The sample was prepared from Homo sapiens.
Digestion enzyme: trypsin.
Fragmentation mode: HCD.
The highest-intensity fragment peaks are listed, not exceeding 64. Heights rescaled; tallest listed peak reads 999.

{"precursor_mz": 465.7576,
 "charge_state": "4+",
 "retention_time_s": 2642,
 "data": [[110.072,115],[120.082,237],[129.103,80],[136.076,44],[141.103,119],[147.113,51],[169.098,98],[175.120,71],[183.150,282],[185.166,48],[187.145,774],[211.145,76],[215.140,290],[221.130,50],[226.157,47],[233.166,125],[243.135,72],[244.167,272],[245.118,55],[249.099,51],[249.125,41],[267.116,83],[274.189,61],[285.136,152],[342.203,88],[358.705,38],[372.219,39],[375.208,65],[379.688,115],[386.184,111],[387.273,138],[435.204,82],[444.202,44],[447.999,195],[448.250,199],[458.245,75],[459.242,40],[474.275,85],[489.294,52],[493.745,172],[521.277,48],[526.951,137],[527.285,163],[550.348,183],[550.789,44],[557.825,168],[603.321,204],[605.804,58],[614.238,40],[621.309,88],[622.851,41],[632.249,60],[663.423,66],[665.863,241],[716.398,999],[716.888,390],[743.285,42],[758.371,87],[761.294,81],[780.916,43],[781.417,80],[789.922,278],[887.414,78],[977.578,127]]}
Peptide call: APIFTSEHGEKLYLVR
Estimated confidence: 99%
Close rivals: -
PTMs: none
Formula: C86H134N22O24
Error: +3.8 ppm
Explained intensity: 31%
Bonds covered: 10 of 15
Neutral mass: 1859.001 Da
Residues whose order the peaks leave open: F4-T5, S6-E7, G9-K11, L12-Y13
Peaks accounted for: y13++ = 789.922; y11++ = 665.863; F immonium = 120.082; y15++++ isotope = 448.250; y15++++ = 447.999; y9++ = 557.825; y13+++ isotope = 527.285; y3 = 387.273; y13+++ = 526.951; y8 = 977.578; a2 = 141.103; H immonium = 110.072; b2 = 169.098; y13-H2O++ isotope = 781.417; y1 = 175.120; y5 = 663.423; y2 = 274.189; y8++ = 489.294; Y immonium = 136.076; y13-H2O++ = 780.916; y9+++ = 372.219